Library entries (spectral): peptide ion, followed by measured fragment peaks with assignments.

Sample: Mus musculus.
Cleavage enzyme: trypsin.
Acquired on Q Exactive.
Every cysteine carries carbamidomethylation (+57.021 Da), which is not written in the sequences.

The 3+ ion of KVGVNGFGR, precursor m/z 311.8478
[
70.066	29.5
72.081	65.7 imm. V
77.531	7.7
78.890	6.2
84.045	7.9
84.081	96.8 imm. K-NH3
84.434	7.1
86.097	61.3
87.056	30.0 imm. N
89.060	8.6
89.825	6.9
91.675	7.9
99.044	10.6
112.087	8.5 imm. R-NH3
120.081	100.0 imm. F
129.102	82.0
129.342	7.2
130.086	9.0
136.076	16.5
148.188	8.1
158.092	12.0 y1-NH3
172.071	7.3
173.128	13.3
175.118	20.4 y1
177.102	8.1
178.636	8.2
180.829	7.0
180.846	10.3
183.149	9.2
232.140	87.5 y2
233.140	10.6
274.116	8.1
285.192	8.8 b3
318.738	7.4
319.078	8.0
379.207	12.1 y3
436.232	10.5 y4
574.235	8.6
]
Assignment confidence: confident, 99%